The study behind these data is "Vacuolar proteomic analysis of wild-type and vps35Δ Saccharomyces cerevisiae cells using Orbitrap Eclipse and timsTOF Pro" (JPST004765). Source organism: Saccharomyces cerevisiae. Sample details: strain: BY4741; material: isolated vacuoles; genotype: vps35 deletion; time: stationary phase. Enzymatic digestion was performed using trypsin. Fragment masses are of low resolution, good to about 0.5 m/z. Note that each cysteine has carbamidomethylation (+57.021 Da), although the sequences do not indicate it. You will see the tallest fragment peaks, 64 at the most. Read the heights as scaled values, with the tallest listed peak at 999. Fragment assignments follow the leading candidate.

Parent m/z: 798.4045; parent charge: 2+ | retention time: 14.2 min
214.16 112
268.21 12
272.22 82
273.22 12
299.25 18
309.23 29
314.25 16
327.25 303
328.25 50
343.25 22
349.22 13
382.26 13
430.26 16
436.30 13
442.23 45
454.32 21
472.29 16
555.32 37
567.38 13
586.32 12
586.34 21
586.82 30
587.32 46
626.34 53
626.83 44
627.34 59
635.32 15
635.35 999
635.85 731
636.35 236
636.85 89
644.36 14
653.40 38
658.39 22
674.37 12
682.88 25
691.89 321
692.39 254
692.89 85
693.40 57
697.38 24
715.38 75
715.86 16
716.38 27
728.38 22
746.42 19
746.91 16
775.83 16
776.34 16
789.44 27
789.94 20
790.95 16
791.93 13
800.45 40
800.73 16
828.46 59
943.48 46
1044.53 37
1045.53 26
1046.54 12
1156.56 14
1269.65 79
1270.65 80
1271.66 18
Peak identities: y2 +PR 272.22, y3 +A 343.25, y4 +E 472.29, y5 +N 586.34, y6 +E 715.38, y7 +I 828.46, y8 +D 943.48, y9 +T 1044.53, y10^2 +Q 586.82, y11 +P 1269.65, y12^2 +L 691.89, b2 +NV 214.16, b3 +L 327.25, b6 +PQT 653.40, y4-H2O 454.32, y6-H2O 697.38, y11-H2O^2 626.34, y12-H2O^2 682.88, b3-H2O 309.23, b6-H2O or y11^2 635.35, parent-H2O^2 789.44, y9 isotope 1045.53
Possible sequences: {"NVLPQTDIENEAPR": "99%"}
Mods: none
Elemental formula: C67H110N20O25
Bond coverage: 11 of 13
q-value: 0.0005
Organism: Saccharomyces cerevisiae
Precursor neutral mass: 1594.794 Da
Stretches of unproven order: N1-V2, P13-R14